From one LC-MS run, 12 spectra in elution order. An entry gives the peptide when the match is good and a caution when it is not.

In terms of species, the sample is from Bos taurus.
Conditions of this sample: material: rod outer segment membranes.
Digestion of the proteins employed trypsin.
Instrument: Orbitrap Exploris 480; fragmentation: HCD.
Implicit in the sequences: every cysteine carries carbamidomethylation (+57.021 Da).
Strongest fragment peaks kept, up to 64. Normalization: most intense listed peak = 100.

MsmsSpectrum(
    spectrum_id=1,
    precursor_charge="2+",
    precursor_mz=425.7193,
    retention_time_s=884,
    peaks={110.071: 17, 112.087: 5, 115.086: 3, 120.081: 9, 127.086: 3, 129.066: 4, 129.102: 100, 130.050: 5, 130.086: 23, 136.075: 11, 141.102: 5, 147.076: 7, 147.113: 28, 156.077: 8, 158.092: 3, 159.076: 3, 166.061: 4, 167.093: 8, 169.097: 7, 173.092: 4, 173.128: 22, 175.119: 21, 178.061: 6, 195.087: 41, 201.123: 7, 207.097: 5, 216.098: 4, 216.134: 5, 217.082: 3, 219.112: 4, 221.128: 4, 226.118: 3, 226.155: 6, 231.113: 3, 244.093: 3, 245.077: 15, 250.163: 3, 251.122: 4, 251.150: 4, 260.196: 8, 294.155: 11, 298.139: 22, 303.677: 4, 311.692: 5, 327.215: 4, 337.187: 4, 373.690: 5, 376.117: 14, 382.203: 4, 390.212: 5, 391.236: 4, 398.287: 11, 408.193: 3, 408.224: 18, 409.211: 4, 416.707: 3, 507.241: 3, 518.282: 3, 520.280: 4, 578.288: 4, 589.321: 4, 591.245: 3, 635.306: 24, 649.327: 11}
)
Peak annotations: y1-H2O (129.102) | y1-NH3 (130.086) | y1 (147.113) | b2 (216.134) | y2 (260.196) | y6-NH3^2 (373.690) | y6^2 (382.203) | y3 (391.236) | y4 (520.280) | b5 (591.245) | y5 (635.306)
Leading candidate: SKDEMIK
Confidence in the match: 95%
Formula: C35H63N9O13S
Calculated monoisotopic mass: 849.4266 Da
Bonds covered: 6 of 6
Order not shown by the fragments: none

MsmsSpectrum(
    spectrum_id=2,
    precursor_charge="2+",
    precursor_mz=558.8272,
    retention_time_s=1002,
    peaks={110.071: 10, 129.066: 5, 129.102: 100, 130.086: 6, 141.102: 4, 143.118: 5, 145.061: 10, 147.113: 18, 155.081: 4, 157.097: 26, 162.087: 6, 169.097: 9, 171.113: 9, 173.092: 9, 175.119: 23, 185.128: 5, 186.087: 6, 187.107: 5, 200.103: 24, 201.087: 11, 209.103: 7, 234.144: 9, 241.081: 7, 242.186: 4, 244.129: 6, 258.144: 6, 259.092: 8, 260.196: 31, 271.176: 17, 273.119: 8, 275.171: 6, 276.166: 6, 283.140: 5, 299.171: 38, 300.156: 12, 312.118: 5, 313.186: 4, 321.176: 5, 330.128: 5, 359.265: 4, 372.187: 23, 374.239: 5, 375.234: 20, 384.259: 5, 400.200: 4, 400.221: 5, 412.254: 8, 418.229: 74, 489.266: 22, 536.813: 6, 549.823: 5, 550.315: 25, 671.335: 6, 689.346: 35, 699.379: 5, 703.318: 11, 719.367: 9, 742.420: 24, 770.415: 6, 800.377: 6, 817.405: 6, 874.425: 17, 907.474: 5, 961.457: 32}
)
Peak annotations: y1 (175.119) | b2 (242.186) | y2 (276.166) | y3 (375.234) | parent-H2O^2 (549.823) | parent-NH3^2 (550.315) | y7 (719.367) | b7 (742.420)
Leading candidate: KLRGTADVTR
Confidence in the match: 85%
Formula: C46H85N17O15
Calculated monoisotopic mass: 1115.6411 Da
Bonds covered: 5 of 9
Order not shown by the fragments: K1-L2, G4-D7
Another precursor seems to contribute: GVSGQEAAPSSK (2+, m/z 559.28): y1 (147.113) | b2 (157.097) | y2 (234.144) | b3 (244.129) | y3 (321.176) | y4 (418.229) | y5 (489.266) | y7 (689.346) | y8 (817.405) | y9 (874.425) | y10 (961.457)

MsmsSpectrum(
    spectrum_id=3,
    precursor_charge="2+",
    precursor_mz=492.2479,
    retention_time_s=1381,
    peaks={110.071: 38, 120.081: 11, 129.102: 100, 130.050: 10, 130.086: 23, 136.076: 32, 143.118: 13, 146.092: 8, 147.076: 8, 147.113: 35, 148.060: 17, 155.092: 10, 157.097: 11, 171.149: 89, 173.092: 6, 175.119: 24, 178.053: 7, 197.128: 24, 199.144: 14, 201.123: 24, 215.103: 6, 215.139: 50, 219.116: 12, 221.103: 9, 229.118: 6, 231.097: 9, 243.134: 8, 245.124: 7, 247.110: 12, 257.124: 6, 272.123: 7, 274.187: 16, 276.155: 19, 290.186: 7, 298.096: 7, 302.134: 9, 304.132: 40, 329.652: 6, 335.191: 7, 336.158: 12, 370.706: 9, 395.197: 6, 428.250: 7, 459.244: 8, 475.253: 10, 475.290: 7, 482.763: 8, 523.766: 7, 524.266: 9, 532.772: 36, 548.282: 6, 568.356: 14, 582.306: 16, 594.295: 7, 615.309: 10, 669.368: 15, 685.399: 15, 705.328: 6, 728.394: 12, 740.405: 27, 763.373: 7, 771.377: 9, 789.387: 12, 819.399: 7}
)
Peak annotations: none
Leading candidate: unknown

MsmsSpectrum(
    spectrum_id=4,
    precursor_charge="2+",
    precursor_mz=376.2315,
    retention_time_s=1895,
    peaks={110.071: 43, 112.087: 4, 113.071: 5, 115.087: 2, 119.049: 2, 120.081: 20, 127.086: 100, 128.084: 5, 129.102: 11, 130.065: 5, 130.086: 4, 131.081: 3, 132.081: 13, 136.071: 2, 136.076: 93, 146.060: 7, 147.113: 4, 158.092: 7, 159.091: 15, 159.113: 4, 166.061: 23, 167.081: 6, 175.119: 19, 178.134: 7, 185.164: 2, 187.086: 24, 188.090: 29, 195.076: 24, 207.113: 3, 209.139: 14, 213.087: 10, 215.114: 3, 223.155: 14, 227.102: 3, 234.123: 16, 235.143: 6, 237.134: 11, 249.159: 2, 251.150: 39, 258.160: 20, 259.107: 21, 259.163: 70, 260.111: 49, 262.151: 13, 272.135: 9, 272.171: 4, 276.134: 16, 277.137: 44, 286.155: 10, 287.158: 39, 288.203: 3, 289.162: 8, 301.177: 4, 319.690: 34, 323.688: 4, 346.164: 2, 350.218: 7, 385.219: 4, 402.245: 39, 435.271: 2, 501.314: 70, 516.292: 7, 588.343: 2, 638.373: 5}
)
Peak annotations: Imm-H (110.071) | Imm-R-NH3 (112.087) | y1-NH3 (158.092) | y1 (175.119) | a2 (209.139) | y2-NH3 (215.114) | b2 (237.134) | y3-NH3 (272.135) | y3 (289.162) | b3 (350.218) | y4-NH3 (385.219) | y4 (402.245)
Leading candidate: VHILGGR
Confidence in the match: 45%

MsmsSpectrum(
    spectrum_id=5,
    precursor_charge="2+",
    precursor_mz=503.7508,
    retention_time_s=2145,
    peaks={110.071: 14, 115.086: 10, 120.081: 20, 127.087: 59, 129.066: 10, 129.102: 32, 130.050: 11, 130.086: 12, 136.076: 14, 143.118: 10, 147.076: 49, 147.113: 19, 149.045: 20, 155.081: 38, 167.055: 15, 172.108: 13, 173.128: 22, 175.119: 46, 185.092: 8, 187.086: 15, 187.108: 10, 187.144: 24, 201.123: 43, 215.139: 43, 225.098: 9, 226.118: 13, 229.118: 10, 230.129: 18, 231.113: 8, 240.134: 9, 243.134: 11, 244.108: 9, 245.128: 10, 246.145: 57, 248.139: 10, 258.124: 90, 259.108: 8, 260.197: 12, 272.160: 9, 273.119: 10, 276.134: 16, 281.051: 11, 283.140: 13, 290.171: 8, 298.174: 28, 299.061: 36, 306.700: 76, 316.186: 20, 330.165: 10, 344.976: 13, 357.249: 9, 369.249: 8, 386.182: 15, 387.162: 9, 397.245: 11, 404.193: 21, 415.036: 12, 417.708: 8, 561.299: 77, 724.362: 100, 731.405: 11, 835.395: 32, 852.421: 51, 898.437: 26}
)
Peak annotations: a2 (127.087) | Imm-Y (136.076) | b2 (155.081) | y1 (175.119) | b3 (283.140) | int. SLE (330.165) | y7-H2O^2 (417.708) | y5 (561.299) | y6 (724.362) | y7-NH3 (835.395) | y7 (852.421)
Leading candidate: GPQYGSLER
Confidence in the match: 65%

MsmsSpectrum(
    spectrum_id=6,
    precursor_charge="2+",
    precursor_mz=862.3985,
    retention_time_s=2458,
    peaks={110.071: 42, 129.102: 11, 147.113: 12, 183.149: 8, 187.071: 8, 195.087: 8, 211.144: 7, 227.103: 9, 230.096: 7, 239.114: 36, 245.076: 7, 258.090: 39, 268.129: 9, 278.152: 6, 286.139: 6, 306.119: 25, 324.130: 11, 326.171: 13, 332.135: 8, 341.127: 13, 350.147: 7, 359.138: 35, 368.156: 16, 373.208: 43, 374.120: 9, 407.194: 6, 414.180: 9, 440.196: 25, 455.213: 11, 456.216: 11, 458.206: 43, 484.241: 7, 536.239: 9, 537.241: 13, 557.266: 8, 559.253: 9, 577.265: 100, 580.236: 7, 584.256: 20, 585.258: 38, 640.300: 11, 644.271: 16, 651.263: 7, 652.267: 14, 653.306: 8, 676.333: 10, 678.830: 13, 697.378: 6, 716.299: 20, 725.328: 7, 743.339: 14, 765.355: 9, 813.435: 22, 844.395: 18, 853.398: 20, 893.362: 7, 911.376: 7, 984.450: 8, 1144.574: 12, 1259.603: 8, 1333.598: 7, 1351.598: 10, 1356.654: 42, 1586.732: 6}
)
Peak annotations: none
Leading candidate: no reliable match

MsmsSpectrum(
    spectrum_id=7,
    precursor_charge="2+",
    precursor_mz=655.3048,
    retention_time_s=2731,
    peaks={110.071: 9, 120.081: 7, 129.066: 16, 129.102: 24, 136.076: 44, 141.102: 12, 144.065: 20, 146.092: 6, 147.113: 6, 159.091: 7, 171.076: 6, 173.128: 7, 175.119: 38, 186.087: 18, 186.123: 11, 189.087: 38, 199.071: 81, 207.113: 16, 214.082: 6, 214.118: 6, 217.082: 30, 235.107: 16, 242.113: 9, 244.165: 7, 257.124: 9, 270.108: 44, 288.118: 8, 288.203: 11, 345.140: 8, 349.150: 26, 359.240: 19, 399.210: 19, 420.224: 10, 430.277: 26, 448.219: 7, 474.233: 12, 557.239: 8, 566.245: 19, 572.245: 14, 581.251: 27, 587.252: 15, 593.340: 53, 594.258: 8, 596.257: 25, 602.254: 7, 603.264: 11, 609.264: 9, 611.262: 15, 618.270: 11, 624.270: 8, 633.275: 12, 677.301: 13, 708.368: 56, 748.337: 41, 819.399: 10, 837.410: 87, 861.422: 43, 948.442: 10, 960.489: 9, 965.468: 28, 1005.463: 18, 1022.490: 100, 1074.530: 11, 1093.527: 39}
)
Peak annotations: none
Leading candidate: not identified
Seems to contain ions of: YANVIAYDHSR (2+, m/z 654.82): y1 (175.119) | b2 (235.107) | b3 (349.150) | y3 (399.210) | b4 (448.219) | y5 (677.301) | y6 (748.337) | y7 (861.422) | y8 (960.489) | y9 (1074.530)

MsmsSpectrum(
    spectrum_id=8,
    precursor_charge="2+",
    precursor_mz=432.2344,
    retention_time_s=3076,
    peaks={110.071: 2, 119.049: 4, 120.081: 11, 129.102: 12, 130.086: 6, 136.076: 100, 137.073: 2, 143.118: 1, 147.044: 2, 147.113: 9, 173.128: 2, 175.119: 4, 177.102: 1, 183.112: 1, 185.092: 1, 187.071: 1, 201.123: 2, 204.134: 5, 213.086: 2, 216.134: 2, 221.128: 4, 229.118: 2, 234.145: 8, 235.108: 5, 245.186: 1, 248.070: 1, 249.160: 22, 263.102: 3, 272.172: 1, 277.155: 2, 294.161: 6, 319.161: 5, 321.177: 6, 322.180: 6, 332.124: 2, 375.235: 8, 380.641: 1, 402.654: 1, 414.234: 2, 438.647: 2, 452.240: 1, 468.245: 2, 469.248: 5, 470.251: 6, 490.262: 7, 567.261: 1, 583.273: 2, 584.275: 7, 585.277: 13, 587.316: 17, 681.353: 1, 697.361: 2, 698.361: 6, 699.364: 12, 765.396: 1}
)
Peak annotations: none
Leading candidate: no reliable match

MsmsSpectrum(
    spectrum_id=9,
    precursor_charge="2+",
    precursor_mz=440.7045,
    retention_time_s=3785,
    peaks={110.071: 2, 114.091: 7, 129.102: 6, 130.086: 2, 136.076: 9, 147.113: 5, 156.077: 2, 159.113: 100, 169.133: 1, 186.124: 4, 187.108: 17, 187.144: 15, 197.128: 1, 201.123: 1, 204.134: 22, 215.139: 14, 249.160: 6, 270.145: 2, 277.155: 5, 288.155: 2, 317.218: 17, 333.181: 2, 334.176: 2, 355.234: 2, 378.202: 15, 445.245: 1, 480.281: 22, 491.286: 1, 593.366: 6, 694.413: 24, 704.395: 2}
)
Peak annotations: none
Leading candidate: unknown
Seems to contain ions of: SVTIYLGK (2+, m/z 440.76): y1 (147.113) | b2 (187.108) | y2 (204.134) | b3 (288.155) | y3 (317.218) | y4 (480.281) | y5 (593.366) | y6 (694.413)

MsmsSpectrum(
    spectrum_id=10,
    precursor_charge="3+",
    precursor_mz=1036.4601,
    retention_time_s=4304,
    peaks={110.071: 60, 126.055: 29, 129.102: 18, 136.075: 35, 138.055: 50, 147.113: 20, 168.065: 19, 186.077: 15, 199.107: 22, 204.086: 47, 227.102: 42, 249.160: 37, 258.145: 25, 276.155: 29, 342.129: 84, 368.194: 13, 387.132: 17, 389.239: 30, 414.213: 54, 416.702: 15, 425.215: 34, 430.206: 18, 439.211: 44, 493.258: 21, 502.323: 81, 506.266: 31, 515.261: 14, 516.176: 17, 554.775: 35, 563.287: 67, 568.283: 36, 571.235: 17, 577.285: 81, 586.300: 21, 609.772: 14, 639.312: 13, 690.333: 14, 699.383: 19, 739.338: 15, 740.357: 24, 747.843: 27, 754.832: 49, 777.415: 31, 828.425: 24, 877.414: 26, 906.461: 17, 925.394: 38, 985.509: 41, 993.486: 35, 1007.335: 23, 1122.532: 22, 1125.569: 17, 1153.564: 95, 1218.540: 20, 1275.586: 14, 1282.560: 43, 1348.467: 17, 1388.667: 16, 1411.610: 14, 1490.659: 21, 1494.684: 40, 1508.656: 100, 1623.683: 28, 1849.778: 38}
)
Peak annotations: none
Leading candidate: unassigned

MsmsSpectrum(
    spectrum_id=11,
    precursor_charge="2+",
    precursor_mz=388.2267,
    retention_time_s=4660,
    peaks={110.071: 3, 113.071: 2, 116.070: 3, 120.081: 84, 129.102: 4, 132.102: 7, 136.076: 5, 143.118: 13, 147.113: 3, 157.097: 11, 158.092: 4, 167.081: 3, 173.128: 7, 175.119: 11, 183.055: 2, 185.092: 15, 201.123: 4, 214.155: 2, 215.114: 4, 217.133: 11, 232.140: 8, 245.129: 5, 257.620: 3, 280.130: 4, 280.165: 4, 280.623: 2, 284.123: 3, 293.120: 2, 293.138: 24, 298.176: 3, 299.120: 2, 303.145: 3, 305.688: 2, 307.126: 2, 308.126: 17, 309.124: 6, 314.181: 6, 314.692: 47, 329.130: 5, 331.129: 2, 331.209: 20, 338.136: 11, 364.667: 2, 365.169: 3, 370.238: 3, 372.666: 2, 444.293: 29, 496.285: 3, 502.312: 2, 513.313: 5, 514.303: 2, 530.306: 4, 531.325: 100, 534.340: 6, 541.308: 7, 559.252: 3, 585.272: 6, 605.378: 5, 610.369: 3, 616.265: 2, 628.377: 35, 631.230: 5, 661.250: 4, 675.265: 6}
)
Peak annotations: none
Leading candidate: no peptide assigned

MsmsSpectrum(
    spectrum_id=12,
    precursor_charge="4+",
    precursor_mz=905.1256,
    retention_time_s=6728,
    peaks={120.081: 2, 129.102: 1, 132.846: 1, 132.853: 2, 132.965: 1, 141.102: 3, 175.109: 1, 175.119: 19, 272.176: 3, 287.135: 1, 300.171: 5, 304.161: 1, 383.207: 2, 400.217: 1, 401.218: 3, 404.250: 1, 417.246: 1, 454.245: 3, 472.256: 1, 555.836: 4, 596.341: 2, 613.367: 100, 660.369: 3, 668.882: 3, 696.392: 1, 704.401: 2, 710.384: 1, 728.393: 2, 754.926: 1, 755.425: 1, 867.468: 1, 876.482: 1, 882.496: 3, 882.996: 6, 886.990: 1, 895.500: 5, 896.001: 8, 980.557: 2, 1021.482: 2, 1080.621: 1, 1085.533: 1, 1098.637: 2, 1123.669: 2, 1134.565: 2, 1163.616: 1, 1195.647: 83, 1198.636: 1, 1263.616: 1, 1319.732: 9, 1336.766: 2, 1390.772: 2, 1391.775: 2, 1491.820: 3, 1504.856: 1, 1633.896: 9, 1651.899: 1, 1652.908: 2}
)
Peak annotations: none
Leading candidate: not identified